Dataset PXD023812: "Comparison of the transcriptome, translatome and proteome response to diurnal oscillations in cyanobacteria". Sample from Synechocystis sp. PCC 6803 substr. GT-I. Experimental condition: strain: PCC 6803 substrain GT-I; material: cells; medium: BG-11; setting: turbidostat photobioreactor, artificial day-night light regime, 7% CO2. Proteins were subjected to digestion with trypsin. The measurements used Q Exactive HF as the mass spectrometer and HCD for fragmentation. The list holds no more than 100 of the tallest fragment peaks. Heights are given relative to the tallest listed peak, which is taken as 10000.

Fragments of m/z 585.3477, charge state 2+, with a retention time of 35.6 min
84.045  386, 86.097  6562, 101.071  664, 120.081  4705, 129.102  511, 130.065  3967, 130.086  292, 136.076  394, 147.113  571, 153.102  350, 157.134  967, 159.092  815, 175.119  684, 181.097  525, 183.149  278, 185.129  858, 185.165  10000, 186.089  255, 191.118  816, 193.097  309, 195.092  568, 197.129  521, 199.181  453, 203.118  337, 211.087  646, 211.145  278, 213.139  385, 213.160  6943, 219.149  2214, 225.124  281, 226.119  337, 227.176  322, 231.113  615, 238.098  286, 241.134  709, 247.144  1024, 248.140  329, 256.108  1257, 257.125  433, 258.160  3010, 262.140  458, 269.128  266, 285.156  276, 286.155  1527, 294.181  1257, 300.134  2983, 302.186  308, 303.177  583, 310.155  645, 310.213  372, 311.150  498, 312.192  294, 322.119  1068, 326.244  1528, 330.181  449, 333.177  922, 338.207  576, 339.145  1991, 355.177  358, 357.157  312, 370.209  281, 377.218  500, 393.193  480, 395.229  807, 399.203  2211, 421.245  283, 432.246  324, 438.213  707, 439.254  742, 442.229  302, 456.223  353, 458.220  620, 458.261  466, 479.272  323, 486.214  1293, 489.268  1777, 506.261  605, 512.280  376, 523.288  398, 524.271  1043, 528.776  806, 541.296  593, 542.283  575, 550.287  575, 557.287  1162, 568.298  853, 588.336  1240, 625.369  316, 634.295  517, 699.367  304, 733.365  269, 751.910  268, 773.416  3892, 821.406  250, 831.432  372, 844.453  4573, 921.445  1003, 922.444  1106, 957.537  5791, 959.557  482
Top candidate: VILAGQVGVADK (prob. 99%)
Modified residues: none
Calculated mass: 1168.6816 Da
Mass error: -0.6 ppm
Matched intensity: 48%
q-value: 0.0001
Protein: UDP-3-O-acylglucosamine N-acyltransferase (lpxD, Q55612)
Position in protein: 274-285
Species: Synechocystis sp.
Measured neutral mass: 1168.681 Da
Peak assignments: [(185.17, "a2"), (213.16, "b2"), (86.10, "immonium L/I"), (957.54, "y10"), (844.45, "y9"), (773.42, "y8"), (489.27, "y5"), (326.24, "b3"), (286.16, "y6-17^2+"), (588.34, "y6"), (157.13, "internal LA-28"), (333.18, "y3"), (185.13, "internal LA"), (101.07, "immonium Q"), (147.11, "y1"), (129.10, "y1-18"), (262.14, "y2"), (199.18, "internal IL-28"), (257.13, "internal AGQ"), (84.05, "immonium Q-17"), (432.25, "y4"), (479.27, "y10^2+"), (227.18, "internal IL"), (699.37, "y7-17"), (130.09, "y1-17"), (370.21, "internal LAGQ"), (285.16, "internal GQV"), (186.09, "internal GQ")]